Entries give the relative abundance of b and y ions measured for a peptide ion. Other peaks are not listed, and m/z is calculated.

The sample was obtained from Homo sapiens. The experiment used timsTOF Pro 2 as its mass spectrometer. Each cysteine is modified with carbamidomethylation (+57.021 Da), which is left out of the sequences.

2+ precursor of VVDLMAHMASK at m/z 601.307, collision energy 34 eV
> 314.171;679 b3
> 427.255;714 b4
> 436.222;673 y4
> 573.281;870 y5
> 629.333;401 b6
> 644.318;829 y6
> 766.392;387 b7
> 775.359;999 y7
> 888.443;163 y8
> 897.432;503 b8
> 968.469;734 b9
> 1003.470;924 y9
> 1055.501;476 b10
> 1102.538;360 y10

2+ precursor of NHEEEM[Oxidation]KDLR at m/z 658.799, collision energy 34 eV
> 252.109;999 b2
> 288.203;712 y2
> 381.152;555 b3
> 403.230;796 y3
> 510.194;703 b4
> 639.237;879 b5
> 678.360;240 y5
> 786.272;333 b6
> 807.403;379 y6
> 936.445;472 y7
> 1029.394;574 b8
> 1065.488;851 y8
> 1142.478;111 b9

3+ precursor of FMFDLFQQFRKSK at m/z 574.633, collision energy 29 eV
> 279.116;313 b2
> 518.341;288 y4
> 534.801;235 y8++
> 541.212;256 b4
> 591.343;394 y9++
> 648.857;349 y10++
> 654.296;272 b5
> 665.409;252 y5
> 722.391;999 y11++
> 787.911;321 y12++
> 788.392;495 b12++
> 793.468;296 y6
> 921.526;244 y7
> 1181.679;102 y9

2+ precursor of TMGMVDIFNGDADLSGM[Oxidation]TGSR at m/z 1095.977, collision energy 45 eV
> 520.226;926 b5
> 567.255;400 y5
> 624.277;708 y6
> 635.253;436 b6
> 711.309;690 y7
> 748.337;418 b7
> 824.393;799 y8
> 939.420;509 y9
> 1009.448;872 b9
> 1010.457;872 y10
> 1182.505;618 y12
> 1296.548;690 y13
> 1367.561;708 b13
> 1443.617;999 y14
> 1480.645;690 b14

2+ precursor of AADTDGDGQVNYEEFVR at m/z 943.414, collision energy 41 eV
> 421.256;506 y3
> 474.183;401 b5
> 531.205;366 b6
> 550.298;77 y4
> 646.232;422 b7
> 679.341;999 y5
> 703.253;443 b8
> 831.312;781 b9
> 842.404;232 y6
> 930.380;739 b10
> 956.447;345 y7
> 1044.423;260 b11
> 1055.516;788 y8
> 1183.574;267 y9
> 1207.486;253 b12
> 1240.596;70 y10
> 1412.644;359 y12
> 1527.671;542 y13

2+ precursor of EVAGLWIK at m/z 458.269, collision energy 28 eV
> 229.118;100 b2
> 260.197;179 y2
> 357.177;359 b4
> 446.276;222 y3
> 470.261;365 b5
> 559.360;378 y4
> 616.382;319 y5
> 687.419;999 y6
> 786.487;183 y7

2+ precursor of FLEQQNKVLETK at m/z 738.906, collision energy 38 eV
> 261.160;999 b2
> 377.203;324 y3
> 390.202;520 b3
> 490.287;619 y4
> 518.261;211 b4
> 589.356;211 y5
> 646.320;225 b5
> 717.451;310 y6
> 831.493;506 y7
> 888.457;289 b7
> 959.552;485 y8
> 987.526;718 b8
> 1087.611;295 y9
> 1100.610;91 b9
> 1216.653;464 y10
> 1229.652;281 b10

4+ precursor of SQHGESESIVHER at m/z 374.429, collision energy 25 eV
> 270.648;893 y4++
> 304.162;273 y2
> 353.157;453 b3
> 410.178;240 b4
> 441.220;999 y3
> 539.221;340 b5
> 540.289;686 y4
> 653.373;493 y5
> 740.405;480 y6
> 755.295;320 b7
> 869.448;400 y7
> 956.480;420 y8
> 1142.544;366 y10

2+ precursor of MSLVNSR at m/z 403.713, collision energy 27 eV
> 262.151;241 y2
> 376.194;190 y3
> 475.262;520 y4
> 588.346;544 y5
> 675.378;999 y6

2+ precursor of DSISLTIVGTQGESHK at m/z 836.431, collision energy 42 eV
> 316.150;999 b3
> 403.182;510 b4
> 500.246;414 y4
> 516.266;542 b5
> 557.268;521 y5
> 617.314;553 b6
> 685.326;393 y6
> 730.398;531 b7
> 786.374;361 y7
> 829.467;468 b8
> 843.396;521 y8
> 942.464;914 y9
> 1055.548;744 y10
> 1156.596;117 y11
> 1269.680;542 y12
> 1356.712;425 y13

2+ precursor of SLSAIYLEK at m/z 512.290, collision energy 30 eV
> 276.155;385 y2
> 288.155;540 b3
> 359.193;410 b4
> 389.239;377 y3
> 552.303;377 y4
> 665.387;720 y5
> 736.424;770 y6
> 823.456;999 y7

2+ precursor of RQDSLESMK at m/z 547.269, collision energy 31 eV
> 278.153;500 y2
> 365.185;820 y3
> 400.194;886 b3
> 487.226;829 b4
> 494.228;330 y4
> 600.310;999 b5
> 607.312;556 y5
> 694.344;207 y6
> 729.353;961 b6
> 809.371;698 y7
> 816.385;688 b7
> 937.430;386 y8
> 947.425;650 b8

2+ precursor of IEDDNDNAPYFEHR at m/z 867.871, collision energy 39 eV
> 312.178;845 y2
> 358.161;480 b3
> 441.220;571 y3
> 473.188;154 b4
> 587.231;74 b5
> 588.289;559 y4
> 702.258;417 b6
> 751.352;462 y5
> 816.301;542 b7
> 848.405;999 y6
> 887.338;251 b8
> 919.442;462 y7
> 1033.485;577 y8
> 1148.512;348 y9
> 1377.582;422 y11
> 1492.609;519 y12

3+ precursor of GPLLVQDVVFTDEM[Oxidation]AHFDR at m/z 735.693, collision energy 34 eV
> 268.166;779 b3
> 381.250;651 b4
> 437.214;660 y3
> 480.318;568 b5
> 574.273;477 y4
> 741.838;880 y12++
> 792.346;321 y6
> 799.351;935 y13++
> 822.472;999 b8
> 863.380;568 y14++
> 912.915;101 y15++
> 969.457;806 y16++
> 1169.656;687 b11
> 1284.531;733 y10
> 1383.600;220 y11